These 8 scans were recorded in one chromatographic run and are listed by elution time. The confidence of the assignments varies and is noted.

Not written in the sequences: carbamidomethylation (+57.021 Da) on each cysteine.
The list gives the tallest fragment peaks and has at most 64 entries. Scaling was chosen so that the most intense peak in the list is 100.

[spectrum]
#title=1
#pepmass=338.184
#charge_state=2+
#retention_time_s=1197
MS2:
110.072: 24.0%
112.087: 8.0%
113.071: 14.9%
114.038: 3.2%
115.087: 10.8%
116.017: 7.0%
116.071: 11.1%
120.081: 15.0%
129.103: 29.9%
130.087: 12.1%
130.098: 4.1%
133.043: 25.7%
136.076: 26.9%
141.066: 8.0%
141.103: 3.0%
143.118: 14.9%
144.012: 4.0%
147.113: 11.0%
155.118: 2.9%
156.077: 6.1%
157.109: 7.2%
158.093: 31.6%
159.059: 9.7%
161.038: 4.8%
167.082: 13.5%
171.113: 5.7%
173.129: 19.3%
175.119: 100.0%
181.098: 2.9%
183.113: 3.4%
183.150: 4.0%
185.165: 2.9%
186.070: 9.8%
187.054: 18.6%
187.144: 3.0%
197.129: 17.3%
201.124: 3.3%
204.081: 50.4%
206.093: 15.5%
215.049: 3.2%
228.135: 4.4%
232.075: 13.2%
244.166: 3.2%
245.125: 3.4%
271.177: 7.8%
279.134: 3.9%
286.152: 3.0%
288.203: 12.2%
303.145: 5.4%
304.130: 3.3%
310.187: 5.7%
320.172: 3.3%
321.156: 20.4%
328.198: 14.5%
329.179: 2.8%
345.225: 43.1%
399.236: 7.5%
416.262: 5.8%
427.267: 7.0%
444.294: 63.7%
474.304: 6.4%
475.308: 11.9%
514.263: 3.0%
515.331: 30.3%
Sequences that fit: none found

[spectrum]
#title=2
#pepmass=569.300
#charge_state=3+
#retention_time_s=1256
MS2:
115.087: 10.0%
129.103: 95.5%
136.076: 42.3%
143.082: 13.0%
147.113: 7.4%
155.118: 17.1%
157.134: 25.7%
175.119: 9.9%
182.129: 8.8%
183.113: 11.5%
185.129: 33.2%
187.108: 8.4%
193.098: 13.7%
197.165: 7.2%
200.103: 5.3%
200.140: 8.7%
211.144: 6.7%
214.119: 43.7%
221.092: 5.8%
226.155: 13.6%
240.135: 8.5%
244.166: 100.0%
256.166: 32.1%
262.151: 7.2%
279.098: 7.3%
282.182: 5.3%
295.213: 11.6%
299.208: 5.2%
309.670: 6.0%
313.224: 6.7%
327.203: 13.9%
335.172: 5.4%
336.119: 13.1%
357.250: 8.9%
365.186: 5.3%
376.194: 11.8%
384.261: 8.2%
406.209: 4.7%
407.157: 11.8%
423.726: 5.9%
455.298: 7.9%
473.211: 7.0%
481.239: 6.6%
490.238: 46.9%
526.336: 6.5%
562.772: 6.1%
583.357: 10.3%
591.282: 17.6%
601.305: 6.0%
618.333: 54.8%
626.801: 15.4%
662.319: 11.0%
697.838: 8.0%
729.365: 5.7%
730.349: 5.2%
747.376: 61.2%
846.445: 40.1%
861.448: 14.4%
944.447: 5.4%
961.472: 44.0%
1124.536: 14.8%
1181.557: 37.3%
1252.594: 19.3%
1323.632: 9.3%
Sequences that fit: no peptide assigned

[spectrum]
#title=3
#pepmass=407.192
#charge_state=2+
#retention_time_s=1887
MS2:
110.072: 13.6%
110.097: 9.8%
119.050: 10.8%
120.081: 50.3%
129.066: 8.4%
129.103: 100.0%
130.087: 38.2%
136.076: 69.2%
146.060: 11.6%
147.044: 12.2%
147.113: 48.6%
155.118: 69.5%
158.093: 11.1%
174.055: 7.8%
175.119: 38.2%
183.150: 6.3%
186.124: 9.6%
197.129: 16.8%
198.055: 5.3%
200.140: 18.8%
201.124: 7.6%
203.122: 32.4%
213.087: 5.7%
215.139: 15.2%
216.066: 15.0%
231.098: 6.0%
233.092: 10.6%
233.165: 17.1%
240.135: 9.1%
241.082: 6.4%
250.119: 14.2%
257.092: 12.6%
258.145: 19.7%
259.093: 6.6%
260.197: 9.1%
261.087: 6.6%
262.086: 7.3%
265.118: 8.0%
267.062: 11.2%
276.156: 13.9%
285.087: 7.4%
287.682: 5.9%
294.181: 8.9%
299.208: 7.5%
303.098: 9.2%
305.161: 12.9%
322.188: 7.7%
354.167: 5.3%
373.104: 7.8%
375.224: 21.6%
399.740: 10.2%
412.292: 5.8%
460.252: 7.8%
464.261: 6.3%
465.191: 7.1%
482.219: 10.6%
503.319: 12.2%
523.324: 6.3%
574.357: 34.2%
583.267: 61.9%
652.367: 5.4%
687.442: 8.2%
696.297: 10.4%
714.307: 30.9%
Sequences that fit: unassigned

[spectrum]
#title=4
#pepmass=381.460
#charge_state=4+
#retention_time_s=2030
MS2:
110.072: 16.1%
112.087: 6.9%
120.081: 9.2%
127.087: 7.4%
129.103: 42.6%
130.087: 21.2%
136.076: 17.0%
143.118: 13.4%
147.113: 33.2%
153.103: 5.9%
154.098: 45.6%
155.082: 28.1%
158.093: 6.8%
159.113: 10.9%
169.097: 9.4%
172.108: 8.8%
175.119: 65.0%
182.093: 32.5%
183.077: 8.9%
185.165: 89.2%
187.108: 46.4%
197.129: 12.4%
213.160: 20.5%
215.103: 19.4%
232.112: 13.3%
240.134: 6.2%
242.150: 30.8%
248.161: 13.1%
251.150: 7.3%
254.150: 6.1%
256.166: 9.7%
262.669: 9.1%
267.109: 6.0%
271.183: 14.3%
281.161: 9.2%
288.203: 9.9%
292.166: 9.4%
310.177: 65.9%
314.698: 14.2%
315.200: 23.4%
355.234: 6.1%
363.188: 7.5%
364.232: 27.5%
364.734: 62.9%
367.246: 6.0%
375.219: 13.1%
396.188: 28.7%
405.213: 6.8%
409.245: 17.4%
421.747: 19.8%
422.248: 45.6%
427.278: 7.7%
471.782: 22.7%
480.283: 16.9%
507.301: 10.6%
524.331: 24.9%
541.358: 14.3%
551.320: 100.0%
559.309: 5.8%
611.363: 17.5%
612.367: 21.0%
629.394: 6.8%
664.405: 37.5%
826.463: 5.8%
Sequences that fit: no reliable match

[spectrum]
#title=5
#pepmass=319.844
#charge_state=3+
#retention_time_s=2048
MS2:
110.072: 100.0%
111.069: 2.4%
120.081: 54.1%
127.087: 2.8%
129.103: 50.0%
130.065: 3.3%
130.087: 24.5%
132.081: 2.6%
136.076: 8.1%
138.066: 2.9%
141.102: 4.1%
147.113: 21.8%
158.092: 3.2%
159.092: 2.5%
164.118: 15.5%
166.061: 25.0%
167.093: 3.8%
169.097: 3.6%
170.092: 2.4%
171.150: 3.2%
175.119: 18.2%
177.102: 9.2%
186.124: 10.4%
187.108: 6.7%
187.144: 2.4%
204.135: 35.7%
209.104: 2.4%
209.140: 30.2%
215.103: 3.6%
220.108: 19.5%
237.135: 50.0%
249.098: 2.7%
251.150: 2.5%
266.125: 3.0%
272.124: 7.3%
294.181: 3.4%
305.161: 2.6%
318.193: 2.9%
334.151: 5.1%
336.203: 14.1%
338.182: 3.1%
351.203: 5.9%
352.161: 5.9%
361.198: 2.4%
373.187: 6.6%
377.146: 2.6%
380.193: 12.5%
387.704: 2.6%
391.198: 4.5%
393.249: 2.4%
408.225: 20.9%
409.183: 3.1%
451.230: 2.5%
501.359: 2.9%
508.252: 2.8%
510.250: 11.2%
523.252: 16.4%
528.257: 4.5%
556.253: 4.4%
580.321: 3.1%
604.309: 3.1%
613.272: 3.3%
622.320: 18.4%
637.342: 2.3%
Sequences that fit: not identified

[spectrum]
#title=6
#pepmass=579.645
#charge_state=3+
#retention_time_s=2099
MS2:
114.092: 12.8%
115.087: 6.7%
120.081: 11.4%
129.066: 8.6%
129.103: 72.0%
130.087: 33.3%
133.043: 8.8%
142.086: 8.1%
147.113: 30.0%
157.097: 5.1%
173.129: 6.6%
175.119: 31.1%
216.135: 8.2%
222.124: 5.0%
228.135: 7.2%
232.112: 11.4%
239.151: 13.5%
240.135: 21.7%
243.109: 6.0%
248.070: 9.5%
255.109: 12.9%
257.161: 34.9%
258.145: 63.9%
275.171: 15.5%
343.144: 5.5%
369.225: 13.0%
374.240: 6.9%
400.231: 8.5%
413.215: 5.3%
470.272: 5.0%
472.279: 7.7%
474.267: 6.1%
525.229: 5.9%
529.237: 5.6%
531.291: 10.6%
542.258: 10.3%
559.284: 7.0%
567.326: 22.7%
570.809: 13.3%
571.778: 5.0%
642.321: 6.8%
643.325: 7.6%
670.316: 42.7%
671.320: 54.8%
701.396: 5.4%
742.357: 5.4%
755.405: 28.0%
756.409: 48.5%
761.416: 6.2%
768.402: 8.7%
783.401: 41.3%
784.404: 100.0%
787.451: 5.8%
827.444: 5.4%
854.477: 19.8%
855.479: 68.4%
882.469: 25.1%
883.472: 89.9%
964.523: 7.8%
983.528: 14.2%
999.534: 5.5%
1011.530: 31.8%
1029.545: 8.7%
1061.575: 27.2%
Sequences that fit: no confident match

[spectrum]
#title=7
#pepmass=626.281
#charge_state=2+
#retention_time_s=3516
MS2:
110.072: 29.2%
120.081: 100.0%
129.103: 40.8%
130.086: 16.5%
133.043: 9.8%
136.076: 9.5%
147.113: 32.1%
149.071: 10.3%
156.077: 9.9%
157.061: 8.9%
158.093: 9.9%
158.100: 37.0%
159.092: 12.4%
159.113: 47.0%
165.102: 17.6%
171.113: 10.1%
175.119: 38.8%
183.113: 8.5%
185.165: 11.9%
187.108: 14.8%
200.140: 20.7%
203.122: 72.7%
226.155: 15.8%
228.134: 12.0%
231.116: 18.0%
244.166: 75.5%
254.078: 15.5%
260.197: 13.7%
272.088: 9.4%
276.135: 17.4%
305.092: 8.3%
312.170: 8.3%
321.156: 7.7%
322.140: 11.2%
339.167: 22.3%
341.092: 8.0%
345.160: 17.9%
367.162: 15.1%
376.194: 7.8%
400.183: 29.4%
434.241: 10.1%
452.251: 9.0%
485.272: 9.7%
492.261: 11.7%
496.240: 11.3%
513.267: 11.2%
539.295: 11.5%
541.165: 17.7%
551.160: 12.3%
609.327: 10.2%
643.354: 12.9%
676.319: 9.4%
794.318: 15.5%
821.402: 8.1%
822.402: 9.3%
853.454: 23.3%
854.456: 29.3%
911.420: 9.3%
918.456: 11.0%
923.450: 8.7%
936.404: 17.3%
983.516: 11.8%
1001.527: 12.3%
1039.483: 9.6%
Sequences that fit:
1. MVNLSGCMDPK, moderate, 75%
Peak annotations: y1-H2O+ 129.103 | y1-NH3+ 130.086 | immonium C(cam) 133.043 | y1+ 147.113 | a2+ 203.122 | y2-H2O+ 226.155 | b2+ 231.116 | y2+ 244.166 | int. SGC 305.092 | b3+ 345.160 | y7+ 794.318

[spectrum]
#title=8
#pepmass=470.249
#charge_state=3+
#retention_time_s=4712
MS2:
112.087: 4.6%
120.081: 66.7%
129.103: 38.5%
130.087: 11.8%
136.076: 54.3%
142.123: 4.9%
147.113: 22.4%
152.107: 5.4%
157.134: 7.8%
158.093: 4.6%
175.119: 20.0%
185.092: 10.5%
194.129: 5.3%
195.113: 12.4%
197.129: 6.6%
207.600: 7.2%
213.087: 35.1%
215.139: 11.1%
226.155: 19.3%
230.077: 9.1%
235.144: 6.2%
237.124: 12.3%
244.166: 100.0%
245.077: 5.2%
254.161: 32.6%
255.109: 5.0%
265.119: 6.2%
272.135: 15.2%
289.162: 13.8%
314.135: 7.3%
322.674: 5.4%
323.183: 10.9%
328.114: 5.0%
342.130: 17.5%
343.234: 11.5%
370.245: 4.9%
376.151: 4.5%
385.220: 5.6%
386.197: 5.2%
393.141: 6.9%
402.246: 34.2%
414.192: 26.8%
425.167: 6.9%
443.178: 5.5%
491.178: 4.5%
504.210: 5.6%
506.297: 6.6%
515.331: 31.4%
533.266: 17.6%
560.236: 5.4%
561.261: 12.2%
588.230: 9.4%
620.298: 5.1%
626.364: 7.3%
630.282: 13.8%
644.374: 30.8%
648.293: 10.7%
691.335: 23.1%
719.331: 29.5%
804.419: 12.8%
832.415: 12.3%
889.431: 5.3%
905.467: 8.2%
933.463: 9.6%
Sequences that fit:
1. LKDNYMEILNR, strong, 95%
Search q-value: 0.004
Peak annotations: immonium R-NH3 112.087 | immonium Y 136.076 | y1-NH3+ 158.093 | y1+ 175.119 | y2-NH3+ 272.135 | y2+ 289.162 | y3-NH3+ 385.220 | int. DNY 393.141 | y3+ 402.246 | y4+ 515.331 | y5-H2O+ 626.364 | y5+ 644.374

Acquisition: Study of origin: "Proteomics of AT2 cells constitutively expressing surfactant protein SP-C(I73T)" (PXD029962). Species: Mus musculus. AT2 cells isolated, proteins extracted by MPLEx, reduced, alkylated, trypsin digested, C18 desalted; nanoLC (70 cm C18) on Q Exactive HF-X, data-dependent HCD, label-free. The sample: strain: C57BL/6J; material: isolated lung alveolar type 2 cells; genotype: Sftpc I73T knock-in (I73T/CreERT). Digestion: trypsin. Ions fragmented via HCD.